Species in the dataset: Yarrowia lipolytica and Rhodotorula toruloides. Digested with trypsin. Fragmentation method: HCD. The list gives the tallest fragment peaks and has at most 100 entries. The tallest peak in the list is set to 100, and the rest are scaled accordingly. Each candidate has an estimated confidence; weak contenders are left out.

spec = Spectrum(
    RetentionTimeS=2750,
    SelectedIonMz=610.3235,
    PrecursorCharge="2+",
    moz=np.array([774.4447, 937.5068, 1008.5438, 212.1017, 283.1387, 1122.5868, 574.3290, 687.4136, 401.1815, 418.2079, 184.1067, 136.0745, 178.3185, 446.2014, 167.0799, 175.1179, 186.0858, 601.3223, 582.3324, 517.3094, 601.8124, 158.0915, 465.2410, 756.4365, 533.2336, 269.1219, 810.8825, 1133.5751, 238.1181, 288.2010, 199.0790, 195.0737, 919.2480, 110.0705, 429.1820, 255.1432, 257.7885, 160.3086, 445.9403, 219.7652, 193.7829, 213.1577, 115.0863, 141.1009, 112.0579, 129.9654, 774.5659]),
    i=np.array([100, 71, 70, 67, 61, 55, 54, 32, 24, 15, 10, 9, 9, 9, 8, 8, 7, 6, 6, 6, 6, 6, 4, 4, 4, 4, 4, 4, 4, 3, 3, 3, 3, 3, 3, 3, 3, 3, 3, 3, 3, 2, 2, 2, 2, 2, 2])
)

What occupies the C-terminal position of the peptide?
Arginine (R)

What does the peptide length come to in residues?
Its length is 11 residues.

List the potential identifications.
PNAYSLGTQLR
Probability: 99%

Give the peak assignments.
774.4447 = y7, 937.5068 = y8, 1008.5438 = y9, 212.1017 = b2, 283.1387 = b3, 1122.5868 = y10, 574.3290 = y5, 687.4136 = y6, 418.2079 = a4, 184.1067 = a2, 136.0745 = imm(Y), 446.2014 = b4, 175.1179 = y1, 186.0858 = internal NA, 601.3223 = precursor-H2O++, 517.3094 = y4, 601.8124 = precursor-NH3++, 158.0915 = y1-NH3, 756.4365 = y7-H2O, 533.2336 = b5, 288.2010 = y2, 195.0737 = b2-NH3, 255.1432 = a3

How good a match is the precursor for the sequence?
From the calculated m/z, 610.3251, an error of -2.7 ppm follows.

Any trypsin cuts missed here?
No, none.

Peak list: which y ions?
y1, y2, y4, y5, y6, y7, y8, y9 and y10.